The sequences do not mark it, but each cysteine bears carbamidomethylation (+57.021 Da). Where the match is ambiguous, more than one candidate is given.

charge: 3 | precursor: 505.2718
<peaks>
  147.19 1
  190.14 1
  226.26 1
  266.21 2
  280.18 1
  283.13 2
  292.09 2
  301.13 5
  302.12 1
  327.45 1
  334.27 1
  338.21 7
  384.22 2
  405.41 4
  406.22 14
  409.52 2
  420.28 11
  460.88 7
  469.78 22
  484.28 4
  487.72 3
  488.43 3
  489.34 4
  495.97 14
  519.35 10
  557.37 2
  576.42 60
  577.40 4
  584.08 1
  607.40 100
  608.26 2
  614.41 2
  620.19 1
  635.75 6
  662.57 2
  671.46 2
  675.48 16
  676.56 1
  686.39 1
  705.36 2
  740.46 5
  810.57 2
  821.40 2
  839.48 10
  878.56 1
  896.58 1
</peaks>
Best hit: DGQPVDKVVGFQPK (0.99)
Formula: C68H108N18O21; Theoretical neutral mass: 1512.7936 Da; Mass error: -0.0 ppm; Bonds covered: 6 of 13; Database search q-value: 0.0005
Assignments: 301.13 b3, 338.21 y6(2+), 405.41 y11(3+), 420.28 b8(2+), 460.88 b9-H2O(2+), 469.78 b9(2+), 489.34 b10-H2O(2+), 519.35 y4, 576.42 y5, 577.40 y5 13C, 607.40 y11(2+), 635.75 b12(2+), 662.57 y12-H2O(2+), 675.48 y6, 676.56 y6 13C, 740.46 b7, 839.48 b8

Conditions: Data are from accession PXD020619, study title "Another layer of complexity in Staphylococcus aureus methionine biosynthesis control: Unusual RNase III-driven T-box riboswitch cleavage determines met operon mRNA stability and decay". The sample is from Staphylococcus aureus subsp. aureus str. Newman. The sample: strain: Newman; material: cells; medium: chemically defined medium without methionine; treatment: methionine addition after methionine deprivation; dose: 10 mM methionine. Enzyme used for proteolysis: trypsin. Fragment tolerance: 0.5 m/z.